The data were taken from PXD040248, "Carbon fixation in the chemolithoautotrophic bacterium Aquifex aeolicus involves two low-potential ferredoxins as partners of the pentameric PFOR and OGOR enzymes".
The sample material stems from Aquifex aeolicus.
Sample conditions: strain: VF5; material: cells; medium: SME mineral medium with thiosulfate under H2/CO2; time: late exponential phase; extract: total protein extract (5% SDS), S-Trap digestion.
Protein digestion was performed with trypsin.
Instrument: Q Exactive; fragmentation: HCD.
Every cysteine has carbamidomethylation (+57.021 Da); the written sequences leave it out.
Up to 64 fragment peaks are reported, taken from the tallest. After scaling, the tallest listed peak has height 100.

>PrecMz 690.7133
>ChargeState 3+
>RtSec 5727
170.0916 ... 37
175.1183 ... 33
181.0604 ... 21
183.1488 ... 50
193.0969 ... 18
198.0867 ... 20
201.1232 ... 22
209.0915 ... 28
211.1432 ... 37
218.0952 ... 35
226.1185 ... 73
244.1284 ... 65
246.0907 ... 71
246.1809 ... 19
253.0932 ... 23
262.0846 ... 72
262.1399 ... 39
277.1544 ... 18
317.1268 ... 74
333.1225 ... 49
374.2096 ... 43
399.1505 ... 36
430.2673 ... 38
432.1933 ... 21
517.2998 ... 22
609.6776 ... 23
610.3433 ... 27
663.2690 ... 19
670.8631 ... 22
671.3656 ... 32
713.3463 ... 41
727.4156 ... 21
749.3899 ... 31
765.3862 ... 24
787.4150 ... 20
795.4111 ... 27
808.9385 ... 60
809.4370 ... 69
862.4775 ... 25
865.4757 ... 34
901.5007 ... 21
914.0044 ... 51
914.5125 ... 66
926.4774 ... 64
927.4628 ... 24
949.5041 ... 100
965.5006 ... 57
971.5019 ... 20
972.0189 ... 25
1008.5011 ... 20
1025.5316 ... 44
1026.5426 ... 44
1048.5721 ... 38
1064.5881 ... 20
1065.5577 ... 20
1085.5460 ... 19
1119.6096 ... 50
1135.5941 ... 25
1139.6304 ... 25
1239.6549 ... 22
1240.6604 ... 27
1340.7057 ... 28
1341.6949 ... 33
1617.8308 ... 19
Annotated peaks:
m/z 262.14: y2
m/z 713.35: y6
m/z 926.48: y8
m/z 1025.53: y9
m/z 1239.65: y11
m/z 1340.71: y12
m/z 670.86: y12^2
m/z 727.42: y13^2
m/z 808.94: y14^2
m/z 865.48: y15^2
m/z 914.00: y16^2
m/z 971.50: y17^2
m/z 244.13: b2
m/z 1008.50: y9-NH3
m/z 226.12: b2-H2O
m/z 914.51: b8-H2O
m/z 374.21: int PIY
m/z 671.37: y12^2 iso1
m/z 809.44: y14^2 iso1
m/z 1026.54: y9 iso1
m/z 1240.66: y11 iso1
Top candidate: KDPIYLTTIVGRPPQEDK
Assignment confidence: very strong, 99%
Competing matches: none close
Calculated mass: 2069.1157 Da
Mass error: +1.1 ppm
Bonds covered: 11 of 17
From protein: Uncharacterized protein aq_1612 (aq_1612, O67542)
Residues the ladder does not order: T8-I9, G11-R12, P13-E16, D17-K18
Probably mixed in: NM[+15.9949]AVSLTMSPSVK/2 at m/z 690.85, with y2 246.18, b2 262.08, b3 333.12, y4 430.27, b4 432.19, y5 517.30, y7 749.39, y9 949.50, y10 1048.57, y11 1119.61